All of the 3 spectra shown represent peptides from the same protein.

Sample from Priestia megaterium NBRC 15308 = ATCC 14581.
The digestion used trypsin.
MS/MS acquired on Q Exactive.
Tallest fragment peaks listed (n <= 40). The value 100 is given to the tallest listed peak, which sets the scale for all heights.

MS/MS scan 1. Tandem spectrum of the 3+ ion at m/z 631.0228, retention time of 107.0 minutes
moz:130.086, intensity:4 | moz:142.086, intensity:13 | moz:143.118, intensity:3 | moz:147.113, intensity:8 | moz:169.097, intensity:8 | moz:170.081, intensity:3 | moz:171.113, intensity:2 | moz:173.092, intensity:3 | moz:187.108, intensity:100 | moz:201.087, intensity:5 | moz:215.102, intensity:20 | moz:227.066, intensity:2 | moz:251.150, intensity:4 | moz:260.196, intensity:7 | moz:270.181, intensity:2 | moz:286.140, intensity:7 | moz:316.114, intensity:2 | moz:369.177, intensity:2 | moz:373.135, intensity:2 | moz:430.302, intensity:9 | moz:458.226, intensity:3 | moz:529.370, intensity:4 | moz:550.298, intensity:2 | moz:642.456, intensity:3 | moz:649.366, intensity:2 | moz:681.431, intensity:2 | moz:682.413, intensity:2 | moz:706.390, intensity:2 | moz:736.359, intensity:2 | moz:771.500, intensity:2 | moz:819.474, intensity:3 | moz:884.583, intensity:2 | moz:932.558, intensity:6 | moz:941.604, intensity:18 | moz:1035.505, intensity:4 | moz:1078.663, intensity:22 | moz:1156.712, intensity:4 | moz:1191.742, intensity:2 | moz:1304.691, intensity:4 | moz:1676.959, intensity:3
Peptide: DVAEDGILHGLELVGLLK [0.99]
Peak annotations:
moz:130.086, intensity:4, id:y1-17 | moz:142.086, intensity:13, id:? | moz:143.118, intensity:3, id:internal VA-28 | moz:147.113, intensity:8, id:y1 | moz:169.097, intensity:8, id:? | moz:170.081, intensity:3, id:? | moz:171.113, intensity:2, id:internal VA | moz:173.092, intensity:3, id:internal AE-28 | moz:187.108, intensity:100, id:a2 | moz:201.087, intensity:5, id:internal AE | moz:215.102, intensity:20, id:b2 | moz:227.066, intensity:2, id:? | moz:251.150, intensity:4, id:internal LH | moz:260.196, intensity:7, id:y2 | moz:270.181, intensity:2, id:internal LVG | moz:286.140, intensity:7, id:b3 | moz:316.114, intensity:2, id:internal AED | moz:369.177, intensity:2, id:? | moz:373.135, intensity:2, id:internal AEDG | moz:430.302, intensity:9, id:y4 | moz:458.226, intensity:3, id:? | moz:529.370, intensity:4, id:y5 | moz:550.298, intensity:2, id:? | moz:642.456, intensity:3, id:y6 | moz:649.366, intensity:2, id:? | moz:681.431, intensity:2, id:y13^2 | moz:682.413, intensity:2, id:? | moz:706.390, intensity:2, id:? | moz:736.359, intensity:2, id:? | moz:771.500, intensity:2, id:y7 | moz:819.474, intensity:3, id:? | moz:884.583, intensity:2, id:y8 | moz:932.558, intensity:6, id:? | moz:941.604, intensity:18, id:y9 | moz:1035.505, intensity:4, id:? | moz:1078.663, intensity:22, id:y10 | moz:1156.712, intensity:4, id:? | moz:1191.742, intensity:2, id:y11 | moz:1304.691, intensity:4, id:? | moz:1676.959, intensity:3, id:y16

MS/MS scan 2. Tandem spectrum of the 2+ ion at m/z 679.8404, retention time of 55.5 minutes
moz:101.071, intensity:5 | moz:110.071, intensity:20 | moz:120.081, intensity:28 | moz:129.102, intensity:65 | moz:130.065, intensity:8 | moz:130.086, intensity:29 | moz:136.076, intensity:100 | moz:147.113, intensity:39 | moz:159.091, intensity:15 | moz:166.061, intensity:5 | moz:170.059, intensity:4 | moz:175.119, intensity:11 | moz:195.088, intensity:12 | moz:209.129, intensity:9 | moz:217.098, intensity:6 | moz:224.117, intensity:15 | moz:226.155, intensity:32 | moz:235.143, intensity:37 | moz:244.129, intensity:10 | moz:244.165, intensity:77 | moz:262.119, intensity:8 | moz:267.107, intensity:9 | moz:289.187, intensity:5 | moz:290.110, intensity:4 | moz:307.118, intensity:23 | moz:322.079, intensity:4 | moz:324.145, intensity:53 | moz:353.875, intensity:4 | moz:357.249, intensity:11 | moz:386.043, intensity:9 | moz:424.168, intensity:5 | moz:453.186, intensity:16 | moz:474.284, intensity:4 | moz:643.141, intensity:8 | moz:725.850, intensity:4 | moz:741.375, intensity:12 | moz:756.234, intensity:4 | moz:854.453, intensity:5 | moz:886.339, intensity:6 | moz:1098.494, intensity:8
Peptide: WHEFSTDVLPK [0.99]
Peak annotations:
moz:101.071, intensity:5, id:? | moz:110.071, intensity:20, id:imm(H) | moz:120.081, intensity:28, id:imm(F) | moz:129.102, intensity:65, id:y1-18 | moz:130.065, intensity:8, id:? | moz:130.086, intensity:29, id:y1-17 | moz:136.076, intensity:100, id:? | moz:147.113, intensity:39, id:y1 | moz:159.091, intensity:15, id:imm(W) | moz:166.061, intensity:5, id:? | moz:170.059, intensity:4, id:? | moz:175.119, intensity:11, id:? | moz:195.088, intensity:12, id:? | moz:209.129, intensity:9, id:? | moz:217.098, intensity:6, id:? | moz:224.117, intensity:15, id:? | moz:226.155, intensity:32, id:y2-18 | moz:235.143, intensity:37, id:? | moz:244.129, intensity:10, id:? | moz:244.165, intensity:77, id:y2 | moz:262.119, intensity:8, id:? | moz:267.107, intensity:9, id:? | moz:289.187, intensity:5, id:? | moz:290.110, intensity:4, id:? | moz:307.118, intensity:23, id:? | moz:322.079, intensity:4, id:? | moz:324.145, intensity:53, id:b2 | moz:353.875, intensity:4, id:? | moz:357.249, intensity:11, id:y3 | moz:386.043, intensity:9, id:? | moz:424.168, intensity:5, id:? | moz:453.186, intensity:16, id:b3 | moz:474.284, intensity:4, id:? | moz:643.141, intensity:8, id:? | moz:725.850, intensity:4, id:? | moz:741.375, intensity:12, id:? | moz:756.234, intensity:4, id:? | moz:854.453, intensity:5, id:? | moz:886.339, intensity:6, id:? | moz:1098.494, intensity:8, id:?

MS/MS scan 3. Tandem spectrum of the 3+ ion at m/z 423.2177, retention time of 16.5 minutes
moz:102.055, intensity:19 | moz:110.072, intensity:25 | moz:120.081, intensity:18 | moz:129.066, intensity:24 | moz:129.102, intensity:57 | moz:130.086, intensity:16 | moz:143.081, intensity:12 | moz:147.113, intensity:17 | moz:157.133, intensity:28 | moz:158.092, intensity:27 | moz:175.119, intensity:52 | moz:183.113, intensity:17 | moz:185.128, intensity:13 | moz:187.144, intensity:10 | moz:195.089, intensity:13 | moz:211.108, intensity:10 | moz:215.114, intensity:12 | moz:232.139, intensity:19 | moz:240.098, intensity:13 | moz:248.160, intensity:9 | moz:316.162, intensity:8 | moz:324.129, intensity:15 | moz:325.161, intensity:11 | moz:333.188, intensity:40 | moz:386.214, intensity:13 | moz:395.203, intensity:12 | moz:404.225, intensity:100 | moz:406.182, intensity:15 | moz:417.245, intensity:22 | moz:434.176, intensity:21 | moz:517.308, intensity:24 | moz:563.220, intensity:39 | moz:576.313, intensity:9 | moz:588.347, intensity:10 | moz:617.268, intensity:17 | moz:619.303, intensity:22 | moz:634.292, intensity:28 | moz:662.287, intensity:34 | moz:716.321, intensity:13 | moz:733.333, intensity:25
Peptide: EQGHEVAIATGR [0.99]
Peak annotations:
moz:102.055, intensity:19, id:a1 | moz:110.072, intensity:25, id:imm(H) | moz:120.081, intensity:18, id:? | moz:129.066, intensity:24, id:? | moz:129.102, intensity:57, id:? | moz:130.086, intensity:16, id:? | moz:143.081, intensity:12, id:? | moz:147.113, intensity:17, id:? | moz:157.133, intensity:28, id:internal AI-28 | moz:158.092, intensity:27, id:y1-17 | moz:175.119, intensity:52, id:y1 | moz:183.113, intensity:17, id:? | moz:185.128, intensity:13, id:internal AI | moz:187.144, intensity:10, id:? | moz:195.089, intensity:13, id:internal GH | moz:211.108, intensity:10, id:? | moz:215.114, intensity:12, id:y2-17 | moz:232.139, intensity:19, id:y2 | moz:240.098, intensity:13, id:b2-18 | moz:248.160, intensity:9, id:? | moz:316.162, intensity:8, id:y3-17 | moz:324.129, intensity:15, id:internal GHE | moz:325.161, intensity:11, id:? | moz:333.188, intensity:40, id:y3 | moz:386.214, intensity:13, id:y4-18 | moz:395.203, intensity:12, id:? | moz:404.225, intensity:100, id:y4 | moz:406.182, intensity:15, id:? | moz:417.245, intensity:22, id:? | moz:434.176, intensity:21, id:b4-18 | moz:517.308, intensity:24, id:y5 | moz:563.220, intensity:39, id:b5-18 | moz:576.313, intensity:9, id:? | moz:588.347, intensity:10, id:y6 | moz:617.268, intensity:17, id:? | moz:619.303, intensity:22, id:? | moz:634.292, intensity:28, id:? | moz:662.287, intensity:34, id:b6-18 | moz:716.321, intensity:13, id:? | moz:733.333, intensity:25, id:b7-18

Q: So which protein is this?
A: Cof-like hydrolase family protein (BG04_3636, A0A0B6AQ75).

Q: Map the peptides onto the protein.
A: EQGHEVAIATGR (34-45), WHEFSTDVLPK (172-182), DVAEDGILHGLELVGLLK (243-260).

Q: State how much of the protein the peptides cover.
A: Covered: 41 of 260 residues = 16%.